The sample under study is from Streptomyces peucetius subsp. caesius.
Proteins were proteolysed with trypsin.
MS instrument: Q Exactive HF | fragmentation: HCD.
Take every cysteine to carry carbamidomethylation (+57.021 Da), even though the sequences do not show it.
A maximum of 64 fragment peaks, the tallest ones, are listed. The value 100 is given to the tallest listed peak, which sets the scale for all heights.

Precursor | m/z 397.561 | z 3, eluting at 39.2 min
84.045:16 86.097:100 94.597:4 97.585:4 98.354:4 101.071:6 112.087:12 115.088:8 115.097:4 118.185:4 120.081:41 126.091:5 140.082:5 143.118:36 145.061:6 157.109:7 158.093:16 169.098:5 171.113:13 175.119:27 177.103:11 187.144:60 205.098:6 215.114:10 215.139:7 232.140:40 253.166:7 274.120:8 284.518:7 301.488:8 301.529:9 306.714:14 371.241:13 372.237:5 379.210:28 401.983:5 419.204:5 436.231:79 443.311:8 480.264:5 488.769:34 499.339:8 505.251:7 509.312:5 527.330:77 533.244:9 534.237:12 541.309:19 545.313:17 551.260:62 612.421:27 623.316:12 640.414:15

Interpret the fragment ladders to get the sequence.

Charge 3+ and m/z 397.561 put the neutral mass of the precursor at 1189.661 Da.

Reading the y ions from the C-terminus, with water plus a proton (19.018) as the start:
y1 175.119: +156.101 = R
y2 232.140: +57.021 = G
y3 379.210: +147.070 = F
y4 436.231: +57.021 = G
y5 551.260: +115.029 = a gap consistent with D
Intact peptide (MH+) less the final y ion: 639.41 = a gap that this step does not resolve

b ions, from the N-terminus, starting at a proton (1.007):
b2 215.139: +214.132 = a gap that could be L/I + T
b3 371.241: +156.102 = R
b? 527.330: +156.089 = a gap that could be R, or G + V
b? 640.414: +113.084 = L/I

Result: <gap 214.132>R<gap 156.089>L<gap 115.029>GFGR, incomplete where a mass is shown. Each L may be isoleucine.

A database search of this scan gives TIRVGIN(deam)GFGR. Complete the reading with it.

214.132 Da is TI, whose residues add up to 214.132.
156.089 Da is VG, whose residues add up to 156.090.
115.029 Da is N(deam), whose residues add up to 115.027.
The whole peptide comes to 1189.657 Da, against 1189.661 measured.

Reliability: 0.99
What each peak is: 86.10: imm. L/I, 436.23: y4, 527.33: b5, 551.26: y5, 187.14: a2, 120.08: imm. F, 232.14: y2, 143.12: internal-GI-CO, 488.77: y9^2, 379.21: y3, 175.12: y1, 612.42: a6, 545.31: y10^2, 158.09: y1-NH3, 640.41: b6, 171.11: internal-GI, 371.24: b3, 112.09: imm. R-NH3, 534.24: y5-NH3, 177.10: internal-GF-CO, 215.11: y2-NH3, 499.34: a5, 157.11: y1-H2O, 215.14: b2, 205.10: internal-GF, 480.26: b9^2, 419.20: y4-NH3